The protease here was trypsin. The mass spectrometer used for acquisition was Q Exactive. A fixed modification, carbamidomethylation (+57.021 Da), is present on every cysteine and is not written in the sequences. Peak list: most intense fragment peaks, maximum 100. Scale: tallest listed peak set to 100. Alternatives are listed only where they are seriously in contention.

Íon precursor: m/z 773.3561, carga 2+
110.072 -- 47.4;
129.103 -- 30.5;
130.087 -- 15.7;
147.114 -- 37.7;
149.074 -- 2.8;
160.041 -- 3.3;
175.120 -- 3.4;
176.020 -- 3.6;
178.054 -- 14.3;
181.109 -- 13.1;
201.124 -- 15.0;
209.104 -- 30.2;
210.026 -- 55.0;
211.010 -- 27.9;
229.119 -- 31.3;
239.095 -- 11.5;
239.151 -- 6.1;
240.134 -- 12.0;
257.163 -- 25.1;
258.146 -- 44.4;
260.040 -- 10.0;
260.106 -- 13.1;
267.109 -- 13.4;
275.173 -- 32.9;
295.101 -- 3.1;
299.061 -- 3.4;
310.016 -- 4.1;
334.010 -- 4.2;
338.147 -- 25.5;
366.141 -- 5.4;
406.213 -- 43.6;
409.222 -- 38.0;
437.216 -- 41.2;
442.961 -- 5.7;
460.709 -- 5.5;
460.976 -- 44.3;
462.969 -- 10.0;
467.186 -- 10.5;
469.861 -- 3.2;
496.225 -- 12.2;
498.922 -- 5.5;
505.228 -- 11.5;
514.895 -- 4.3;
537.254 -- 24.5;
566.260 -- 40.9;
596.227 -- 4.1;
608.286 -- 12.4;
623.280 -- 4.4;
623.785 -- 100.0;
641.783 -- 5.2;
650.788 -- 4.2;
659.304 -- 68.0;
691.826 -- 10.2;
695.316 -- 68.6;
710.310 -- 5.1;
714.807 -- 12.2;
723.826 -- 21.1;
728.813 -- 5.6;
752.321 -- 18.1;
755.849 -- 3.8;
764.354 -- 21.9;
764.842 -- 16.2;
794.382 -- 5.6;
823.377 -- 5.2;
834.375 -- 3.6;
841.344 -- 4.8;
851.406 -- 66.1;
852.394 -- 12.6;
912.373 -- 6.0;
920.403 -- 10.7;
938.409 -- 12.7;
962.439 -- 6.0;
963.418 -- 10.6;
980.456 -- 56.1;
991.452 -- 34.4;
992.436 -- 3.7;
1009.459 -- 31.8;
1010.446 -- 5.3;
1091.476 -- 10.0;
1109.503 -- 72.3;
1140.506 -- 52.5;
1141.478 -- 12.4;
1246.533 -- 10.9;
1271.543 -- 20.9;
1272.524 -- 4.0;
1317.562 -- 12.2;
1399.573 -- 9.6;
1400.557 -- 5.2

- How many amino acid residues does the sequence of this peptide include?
  Peptide length = 14 residues.

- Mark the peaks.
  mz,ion
147.114,y1
275.173,y2
406.213,y3
537.254,y4
608.286,y5
695.316,y6
794.382,y7
980.456,y9
1109.503,y10
623.785,y11^2+
659.304,y12^2+
723.826,y13^2+
229.119,b2
437.216,b4
566.260,b5
752.321,b7
851.406,b8
1009.459,b10
505.228,b10^2+
1140.506,b11
1271.543,b12
129.103,y1-H2O
130.087,y1-NH3
257.163,y2-H2O
258.146,y2-NH3
834.375,y8-NH3
962.439,y9-H2O
963.418,y9-NH3
1091.476,y10-H2O
650.788,y12-NH3^2+
714.807,y13-H2O^2+
920.403,b9-H2O
460.709,b9-H2O^2+
991.452,b10-H2O
496.225,b10-H2O^2+
201.124,a2
409.222,a4
764.354,prec-H2O^2+
764.842,prec-NH3^2+
181.109,AH-CO internal
209.104,AH internal
260.106,MQ internal
267.109,HE internal
338.147,EAH internal
110.072,imm. H

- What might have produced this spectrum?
  VEAHEEGVSAMMQK
Assignment confidence: 99%